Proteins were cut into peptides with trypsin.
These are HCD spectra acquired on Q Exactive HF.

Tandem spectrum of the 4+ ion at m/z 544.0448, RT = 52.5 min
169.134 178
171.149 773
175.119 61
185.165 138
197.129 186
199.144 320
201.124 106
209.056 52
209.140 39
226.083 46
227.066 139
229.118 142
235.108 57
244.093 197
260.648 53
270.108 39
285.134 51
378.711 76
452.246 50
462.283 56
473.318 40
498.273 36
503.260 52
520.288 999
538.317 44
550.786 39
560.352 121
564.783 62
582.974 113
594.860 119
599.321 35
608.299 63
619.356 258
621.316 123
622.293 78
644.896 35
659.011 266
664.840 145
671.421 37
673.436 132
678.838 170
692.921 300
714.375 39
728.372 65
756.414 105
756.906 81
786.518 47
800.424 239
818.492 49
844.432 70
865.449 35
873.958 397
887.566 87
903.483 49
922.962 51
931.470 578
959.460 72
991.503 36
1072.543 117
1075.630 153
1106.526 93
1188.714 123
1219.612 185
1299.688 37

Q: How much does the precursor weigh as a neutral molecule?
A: The calculation (m/z − 1.00728) × 4 returns 2172.150 Da.

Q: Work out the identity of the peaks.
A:
  175.119 y1
  520.288 y4
  260.648 y4^2
  619.356 y5
  756.414 y6
  378.711 y6^2
  903.483 y7
  452.246 y7^2
  1299.688 y11
  756.906 y13^2
  800.424 y14^2
  873.958 y15^2
  582.974 y15^3
  931.470 y16^2
  621.316 y16^3
  659.011 y17^3
  199.144 b2
  503.260 y4-NH3
  865.449 y15-NH3^2
  922.962 y16-NH3^2
  171.149 a2
  169.134 VP-CO internal
  197.129 VP internal
  201.124 ID-CO internal
  229.118 ID internal
  235.108 FS internal
  285.134 FH internal

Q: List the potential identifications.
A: VVIDFSGRPGLEFHVPFTR
Assignment confidence: very strong